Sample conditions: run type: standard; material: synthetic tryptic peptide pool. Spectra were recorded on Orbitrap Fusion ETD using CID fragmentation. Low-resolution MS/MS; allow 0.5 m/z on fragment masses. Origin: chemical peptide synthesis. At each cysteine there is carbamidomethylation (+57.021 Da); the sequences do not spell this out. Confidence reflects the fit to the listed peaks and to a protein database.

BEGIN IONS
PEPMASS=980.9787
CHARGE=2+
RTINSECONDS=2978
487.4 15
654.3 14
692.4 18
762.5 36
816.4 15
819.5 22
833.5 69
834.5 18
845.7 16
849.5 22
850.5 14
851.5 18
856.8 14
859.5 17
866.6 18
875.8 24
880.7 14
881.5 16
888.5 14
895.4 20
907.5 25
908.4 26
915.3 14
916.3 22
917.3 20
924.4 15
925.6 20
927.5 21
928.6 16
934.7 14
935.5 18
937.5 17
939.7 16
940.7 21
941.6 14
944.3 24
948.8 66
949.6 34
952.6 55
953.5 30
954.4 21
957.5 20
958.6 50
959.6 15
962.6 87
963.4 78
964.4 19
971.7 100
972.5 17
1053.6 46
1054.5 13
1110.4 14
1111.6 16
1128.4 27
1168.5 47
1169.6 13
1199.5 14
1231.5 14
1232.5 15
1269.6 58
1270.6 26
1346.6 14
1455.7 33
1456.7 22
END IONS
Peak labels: y4 (487.4) | b5 (692.4) | y6 (762.5) | y7-NH3 (816.4) | y7 (833.5) | y7 iso1 (834.5) | y15^2 (907.5) | b7 (908.4) | p-H2O^2 (971.7) | y9 (1053.6) | y9 iso1 (1054.5) | b9-H2O (1110.4) | b9 (1128.4) | y10 (1168.5) | y10 iso1 (1169.6) | b10 (1199.5) | y11 (1269.6) | y11 iso1 (1270.6) | b11 (1346.6) | y12 (1455.7) | y12 iso1 (1456.7)
Putative peptide: FTEQWTDGYAFQNLIK, 99%
Chemical formula: C92H129N21O27
Precursor error: +3.1 ppm
Explained intensity: 39%
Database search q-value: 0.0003
Precursor neutral mass: 1959.943 Da
Order not shown by the fragments: T2-Q4, G8-Y9, N13-K16